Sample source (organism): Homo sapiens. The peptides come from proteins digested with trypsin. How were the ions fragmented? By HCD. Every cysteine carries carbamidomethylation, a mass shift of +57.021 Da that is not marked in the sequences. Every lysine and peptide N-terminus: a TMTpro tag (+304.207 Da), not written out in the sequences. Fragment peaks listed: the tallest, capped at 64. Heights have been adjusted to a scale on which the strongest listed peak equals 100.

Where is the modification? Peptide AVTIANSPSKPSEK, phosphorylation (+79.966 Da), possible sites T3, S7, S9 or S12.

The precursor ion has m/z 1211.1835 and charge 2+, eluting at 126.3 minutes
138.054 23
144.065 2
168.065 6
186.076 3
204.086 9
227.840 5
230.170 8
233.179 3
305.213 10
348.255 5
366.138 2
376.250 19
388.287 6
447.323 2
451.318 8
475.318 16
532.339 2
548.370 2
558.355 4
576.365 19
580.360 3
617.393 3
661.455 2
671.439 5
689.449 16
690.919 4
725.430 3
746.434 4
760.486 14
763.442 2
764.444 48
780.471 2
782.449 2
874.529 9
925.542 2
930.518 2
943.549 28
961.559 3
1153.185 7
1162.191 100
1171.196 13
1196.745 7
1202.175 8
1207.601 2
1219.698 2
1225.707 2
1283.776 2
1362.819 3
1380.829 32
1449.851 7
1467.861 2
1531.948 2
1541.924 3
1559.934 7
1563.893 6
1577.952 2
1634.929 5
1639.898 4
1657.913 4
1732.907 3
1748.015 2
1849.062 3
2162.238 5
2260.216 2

Site: S7. Peptide: AVTIANS[Phospho]PSKPSEK. Judged by y7^2+ at 690.919, y6 at 1283.776 and y7 at 1380.829, the fit is to S7 and not to S9. b3 at 576.365, b4 at 689.449 and b5 at 760.486 can be explained by S7 but not by T3. Checked against y4 at 764.444, y5 at 1196.745 and y7 at 1380.829: S7 fits, no fit for S12.

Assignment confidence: 99%
Peaks accounted for: 305.21: tag ion, 348.26: a1, 376.25: b1, 447.32: a2, 451.32: y1, 475.32: b2, 548.37: a3, 558.36: b3-H2O, 576.37: b3, 580.36: y2, 617.39: internal PSK, 661.46: a4, 671.44: b4-H2O, 689.45: b4, 690.92: y7^2+, 725.43: y8-H3PO4^2+, 746.43: y4-H2O, 760.49: b5, 764.44: y4, 780.47: b10-H3PO4^2+, 782.45: y9-H3PO4^2+, 874.53: b6, 930.52: internal PSKPSE, 943.55: b7-H3PO4, 1162.19: prec-H3PO4^2+, 1196.75: y5, 1202.18: prec-H2O^2+, 1207.60: b9-H2O, 1283.78: y6, 1362.82: y7-H2O, 1380.83: y7, 1449.85: y8-H3PO4, 1559.93: b10-H3PO4, 1563.89: y9-H3PO4, 1634.93: y10-H3PO4, 1639.90: b10-H2O, 1657.91: b10, 1732.91: y10, 1748.02: y11-H3PO4, 1849.06: y12-H3PO4